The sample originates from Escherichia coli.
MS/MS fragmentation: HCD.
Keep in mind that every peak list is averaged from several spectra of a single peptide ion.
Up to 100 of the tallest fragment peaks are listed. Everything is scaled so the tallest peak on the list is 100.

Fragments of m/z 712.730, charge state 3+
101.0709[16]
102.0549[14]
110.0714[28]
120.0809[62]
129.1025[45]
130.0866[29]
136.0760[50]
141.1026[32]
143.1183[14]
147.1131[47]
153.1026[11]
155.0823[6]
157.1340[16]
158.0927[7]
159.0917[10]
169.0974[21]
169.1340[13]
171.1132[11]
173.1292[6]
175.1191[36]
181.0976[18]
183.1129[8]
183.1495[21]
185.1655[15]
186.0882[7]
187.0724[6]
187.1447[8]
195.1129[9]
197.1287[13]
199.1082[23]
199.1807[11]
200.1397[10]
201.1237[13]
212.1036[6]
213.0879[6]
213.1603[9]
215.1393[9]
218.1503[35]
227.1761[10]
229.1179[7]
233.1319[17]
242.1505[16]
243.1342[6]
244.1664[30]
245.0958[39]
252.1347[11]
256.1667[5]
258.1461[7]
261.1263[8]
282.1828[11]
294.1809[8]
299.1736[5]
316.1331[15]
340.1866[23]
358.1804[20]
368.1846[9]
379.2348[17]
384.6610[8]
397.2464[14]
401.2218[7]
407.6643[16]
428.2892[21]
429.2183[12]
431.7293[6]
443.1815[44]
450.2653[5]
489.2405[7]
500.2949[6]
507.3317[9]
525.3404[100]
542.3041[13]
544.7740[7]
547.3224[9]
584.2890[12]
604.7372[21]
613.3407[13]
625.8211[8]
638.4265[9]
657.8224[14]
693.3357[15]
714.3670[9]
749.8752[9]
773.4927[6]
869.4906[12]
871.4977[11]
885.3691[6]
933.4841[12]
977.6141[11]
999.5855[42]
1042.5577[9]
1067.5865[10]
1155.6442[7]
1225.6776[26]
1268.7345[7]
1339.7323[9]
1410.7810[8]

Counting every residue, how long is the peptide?
20 residues long.

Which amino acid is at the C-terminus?
The residue is lysine (K).

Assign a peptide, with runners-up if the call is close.
APM(+15.99)ILALANPEPEILPPLAK and a sodium ion in place of a proton (+21.982 Da), position not fixed by the fragments
Conf.: 0.99

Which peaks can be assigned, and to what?
y5 525.3404
y1 147.1131
y1-H2O 129.1025
y9 999.5855
y2 218.1503
a2 141.1026
y1-NH3 130.0866
y11 1225.6776
y4 428.2892
b2 169.0974
int. PM(+15.99)I 358.1804
int. PPLA 379.2348
b3 316.1331
imm. E 102.0549
y2-NH3 201.1237
b6 613.3407
b5 542.3041
b4 429.2183
int. PLA 282.1828
b3-CH4SO 252.1347
y2-H2O 200.1397
y6 638.4265
y12 1339.7323
y13 1410.7810
a4 401.2218
y9++ 500.2949
int. LAN 299.1736
int. ALA 256.1667

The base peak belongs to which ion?
Identity of m/z 525.3404: y5 - the last 5 residues (PPLAK), charge 1+.

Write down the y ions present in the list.
y1, y2, y4, y5, y6, y9, y11, y12 and y13.

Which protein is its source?
NADP-dependent malic enzyme (maeB, P76558), residues 280 to 299.